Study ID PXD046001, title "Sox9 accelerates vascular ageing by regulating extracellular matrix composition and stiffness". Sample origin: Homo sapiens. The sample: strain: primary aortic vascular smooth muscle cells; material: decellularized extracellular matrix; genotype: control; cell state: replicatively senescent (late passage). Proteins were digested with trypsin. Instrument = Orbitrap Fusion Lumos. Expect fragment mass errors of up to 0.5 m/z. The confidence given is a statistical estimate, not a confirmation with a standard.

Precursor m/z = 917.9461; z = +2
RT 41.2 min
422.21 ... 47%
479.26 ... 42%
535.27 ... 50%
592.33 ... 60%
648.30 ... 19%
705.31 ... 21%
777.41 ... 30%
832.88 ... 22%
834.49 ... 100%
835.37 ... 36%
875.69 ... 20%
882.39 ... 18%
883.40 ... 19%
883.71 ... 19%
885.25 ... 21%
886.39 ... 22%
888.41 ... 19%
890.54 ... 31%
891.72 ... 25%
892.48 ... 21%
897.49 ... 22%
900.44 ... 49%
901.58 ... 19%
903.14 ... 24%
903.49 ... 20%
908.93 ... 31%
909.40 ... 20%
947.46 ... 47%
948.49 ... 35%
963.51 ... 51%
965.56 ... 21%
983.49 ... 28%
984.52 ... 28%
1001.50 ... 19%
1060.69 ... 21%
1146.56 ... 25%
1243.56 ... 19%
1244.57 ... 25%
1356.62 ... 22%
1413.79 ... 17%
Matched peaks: y(3) (422.21) | y(4) (535.27) | y(5) (648.30) | y(6) (834.49) | y(7) (947.46) | y(8) (1060.69) | y(14)²⁺ (832.88) | b(9) (888.41) | b(10) (1001.50) | b(13) (1413.79) | y(10)-H2O (1244.57) | b(10)-H2O (983.49) | precursor-H2O²⁺ (908.93) | y(6) isotope (835.37) | y(7) isotope (948.49)
ID: GLGTDEDSLIE(cam)IIC(cam)SR (speculative)